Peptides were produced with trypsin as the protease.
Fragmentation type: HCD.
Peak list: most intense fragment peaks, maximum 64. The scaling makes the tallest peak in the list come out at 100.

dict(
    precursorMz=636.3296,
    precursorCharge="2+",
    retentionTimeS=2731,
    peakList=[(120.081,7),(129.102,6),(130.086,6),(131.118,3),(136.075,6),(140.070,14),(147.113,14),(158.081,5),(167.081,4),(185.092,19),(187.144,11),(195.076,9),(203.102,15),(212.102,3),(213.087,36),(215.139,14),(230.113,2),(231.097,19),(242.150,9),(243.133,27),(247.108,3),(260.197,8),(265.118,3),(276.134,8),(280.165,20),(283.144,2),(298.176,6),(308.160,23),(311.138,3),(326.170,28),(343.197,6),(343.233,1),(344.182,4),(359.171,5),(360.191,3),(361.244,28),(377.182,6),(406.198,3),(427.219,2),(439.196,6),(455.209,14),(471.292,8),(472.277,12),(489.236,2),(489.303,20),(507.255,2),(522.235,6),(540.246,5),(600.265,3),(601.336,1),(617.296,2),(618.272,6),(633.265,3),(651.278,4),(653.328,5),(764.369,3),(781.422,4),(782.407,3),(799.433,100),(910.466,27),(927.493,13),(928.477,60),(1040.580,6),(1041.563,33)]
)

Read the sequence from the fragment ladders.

Neutral precursor mass: 1270.645 Da, from m/z 636.3296 at charge 2+.

Stepping through the y ions from the C-terminus, beginning from water plus a proton (19.018):
y1 147.113: +128.095 = K
y2 260.197: +113.084 = L/I
y3 361.244: +101.047 = T
y4 489.303: +128.059 = Q
y6 799.433: +310.130 = a gap that fits F + Y (order open)
y7 928.477: +129.044 = maybe E
y8 1041.563: +113.086 = L/I
Difference between MH+ and the last y ion: 230.09 = a gap that fits E + T, or M + V (order open)

Take a proton (1.007) as the start and read the b series from the N-terminus:
b2 231.097: +230.090 = a gap that fits E + T, or M + V (order open)
b3 344.182: +113.085 = L/I

Sequence with mass gaps: {230.090}L{129.044}{310.130}QTLK. I and L are not distinguished.

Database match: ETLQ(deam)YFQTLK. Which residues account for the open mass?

- ET: calculated 230.090, observed 230.090
- Q(deam): calculated 129.043, observed 129.044
- YF: calculated 310.132, observed 310.130
Total: 1270.645 Da calculated, 1270.645 Da from the precursor.

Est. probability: 99%
Peak assignments: 120.081 immonium F, 129.102 y1-H2O, 130.086 y1-NH3, 136.075 immonium Y, 147.113 y1, 187.144 int TL-CO, 203.102 a2, 212.102 int QT-H2O, 213.087 b2-H2O, 215.139 int TL, 230.113 int QT, 231.097 b2, 243.133 int LQ(deam), 260.197 y2, 276.134 int FQ, 283.144 int YF-CO, 311.138 int YF, 326.170 b3-H2O, 343.197 int QTL, 343.233 y3-H2O, 344.182 b3, 359.171 int FQT-H2O, 361.244 y3, 377.182 int FQT, 406.198 int LQ(deam)Y, 439.196 int YFQ, 455.209 b4-H2O, 471.292 y4-H2O, 472.277 y4-NH3, 489.303 y4, 540.246 int YFQT, 618.272 b5-H2O, 781.422 y6-H2O, 782.407 y6-NH3, 799.433 y6, 910.466 y7-H2O, 928.477 y7, 1041.563 y8